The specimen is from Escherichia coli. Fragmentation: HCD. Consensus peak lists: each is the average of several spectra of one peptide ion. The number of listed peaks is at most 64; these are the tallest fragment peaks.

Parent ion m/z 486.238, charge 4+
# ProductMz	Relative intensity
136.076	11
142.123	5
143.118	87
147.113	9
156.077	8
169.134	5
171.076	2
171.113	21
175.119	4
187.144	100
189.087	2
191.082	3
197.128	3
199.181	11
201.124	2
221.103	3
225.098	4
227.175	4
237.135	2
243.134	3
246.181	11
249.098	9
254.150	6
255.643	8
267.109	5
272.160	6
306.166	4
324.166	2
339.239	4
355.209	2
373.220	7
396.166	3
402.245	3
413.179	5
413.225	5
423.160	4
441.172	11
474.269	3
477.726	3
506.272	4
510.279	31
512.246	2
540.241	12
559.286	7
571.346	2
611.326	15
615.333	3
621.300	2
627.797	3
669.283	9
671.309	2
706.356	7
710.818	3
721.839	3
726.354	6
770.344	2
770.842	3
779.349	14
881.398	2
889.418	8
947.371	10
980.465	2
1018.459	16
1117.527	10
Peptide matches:
1. GITIN[Deamidated]TSHVEYDTPTRH (confidence 0.99)
Theoretical neutral mass: 1940.9228 Da | Explained intensity: 52% | Bond coverage: 14 of 16
Marked peaks:
- y1, 156.077
- y3, 413.225
- y4, 510.279
- y4^2+, 255.643
- y5, 611.326
- y5^2+, 306.166
- y6, 726.354
- y7, 889.418
- y8, 1018.459
- y9, 1117.527
- y10^2+, 627.797
- y11^2+, 671.309
- y12^2+, 721.839
- y13^2+, 779.349
- b2, 171.113
- b3, 272.160
- y13-H2O^2+, 770.344
- y13-NH3^2+, 770.842
- b3-H2O, 254.150
- a2, 143.118
- int. TS-H2O, 171.076
- int. TS, 189.087
- int. SH, 225.098
- int. HV, 237.135
- int. SHV, 324.166
- int. PTR, 355.209
- int. N[Deamidated]TSH, 441.172
- Y immonium, 136.076